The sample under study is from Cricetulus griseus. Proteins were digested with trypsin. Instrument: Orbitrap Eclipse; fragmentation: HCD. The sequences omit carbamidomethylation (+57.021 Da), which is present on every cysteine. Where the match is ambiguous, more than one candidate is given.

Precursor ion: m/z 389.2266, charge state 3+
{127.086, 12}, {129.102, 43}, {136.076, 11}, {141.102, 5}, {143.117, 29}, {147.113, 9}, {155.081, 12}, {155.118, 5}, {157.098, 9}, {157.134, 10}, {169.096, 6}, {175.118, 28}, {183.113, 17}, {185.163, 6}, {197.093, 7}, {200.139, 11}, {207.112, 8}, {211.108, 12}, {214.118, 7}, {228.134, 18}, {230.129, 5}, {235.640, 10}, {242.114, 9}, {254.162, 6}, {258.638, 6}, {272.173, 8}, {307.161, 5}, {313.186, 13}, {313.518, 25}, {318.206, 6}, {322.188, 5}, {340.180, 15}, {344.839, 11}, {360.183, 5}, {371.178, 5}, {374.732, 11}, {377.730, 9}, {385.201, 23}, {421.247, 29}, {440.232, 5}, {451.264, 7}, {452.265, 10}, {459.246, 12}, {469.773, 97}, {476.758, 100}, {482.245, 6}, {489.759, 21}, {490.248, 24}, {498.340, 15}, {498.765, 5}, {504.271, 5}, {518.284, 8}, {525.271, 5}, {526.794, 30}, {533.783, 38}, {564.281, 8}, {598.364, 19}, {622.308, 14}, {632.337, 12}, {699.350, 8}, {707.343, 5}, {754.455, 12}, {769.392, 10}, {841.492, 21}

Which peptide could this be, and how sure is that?
1) INPSGVKPTPR, probability 99%

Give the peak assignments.
175.118 y1
272.173 y2
235.640 y4^2
598.364 y5
754.455 y7
377.730 y7^2
841.492 y8
421.247 y8^2
469.773 y9^2
313.518 y9^3
526.794 y10^2
228.134 b2
254.162 y2-18
452.265 y4-18
518.284 y10-17^2
211.108 b2-17
200.139 a2
242.114 int PSG